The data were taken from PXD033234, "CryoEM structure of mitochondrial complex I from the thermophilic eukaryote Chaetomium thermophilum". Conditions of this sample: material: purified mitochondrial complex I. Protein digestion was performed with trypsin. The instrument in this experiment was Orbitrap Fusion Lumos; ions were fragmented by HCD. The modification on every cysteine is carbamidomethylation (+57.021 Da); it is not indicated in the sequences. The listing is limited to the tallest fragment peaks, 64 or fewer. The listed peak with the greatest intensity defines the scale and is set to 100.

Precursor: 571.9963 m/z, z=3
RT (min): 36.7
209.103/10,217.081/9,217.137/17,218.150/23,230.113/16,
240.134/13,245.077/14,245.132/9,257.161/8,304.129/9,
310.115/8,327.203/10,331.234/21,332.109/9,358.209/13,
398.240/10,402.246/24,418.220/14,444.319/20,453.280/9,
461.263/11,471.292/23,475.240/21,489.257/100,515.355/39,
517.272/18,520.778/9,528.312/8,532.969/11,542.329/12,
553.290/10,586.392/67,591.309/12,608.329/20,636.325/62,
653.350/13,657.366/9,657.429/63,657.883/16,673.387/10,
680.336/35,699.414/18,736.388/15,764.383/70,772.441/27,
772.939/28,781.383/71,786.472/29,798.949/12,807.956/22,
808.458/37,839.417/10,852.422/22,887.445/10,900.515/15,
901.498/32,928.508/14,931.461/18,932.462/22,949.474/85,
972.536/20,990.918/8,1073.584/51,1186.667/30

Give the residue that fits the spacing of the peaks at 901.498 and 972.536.
The separation is 71.038, consistent with alanine (A) at residue mass 71.037.

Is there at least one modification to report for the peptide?
No modifications to list.

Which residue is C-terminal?
Lysine (K).

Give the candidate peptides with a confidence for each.
VATQKITADEAAALLAK
Match confidence: 99%

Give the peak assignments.
218.150 -> y2 | 327.203 -> int AAAL | 331.234 -> y3 | 358.209 -> int TQK | 398.240 -> b8-H2O 2+ | 444.319 -> y4 | 471.292 -> int TQKI | 515.355 -> y5 | 528.312 -> b5 | 586.392 -> y6 | 591.309 -> b12-H2O 2+ | 657.429 -> y7 | 657.883 -> y13 2+ | 772.441 -> y15 2+ | 772.939 -> y15 2+ isotope | 786.472 -> y8 | 798.949 -> y16-H2O 2+ | 807.956 -> y16 2+ | 808.458 -> y16 2+ isotope | 900.515 -> a9 | 901.498 -> y9 | 928.508 -> b9 | 972.536 -> y10 | 1073.584 -> y11 | 1186.667 -> y12

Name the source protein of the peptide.
Succinate dehydrogenase cytochrome-like protein (CTHT_0027650, G0S771, Chaetomium thermophilum), residues 43 to 59.

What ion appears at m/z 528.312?
m/z 528.312 corresponds to b5, i.e. the first 5 residues (VATQK), charge 1+.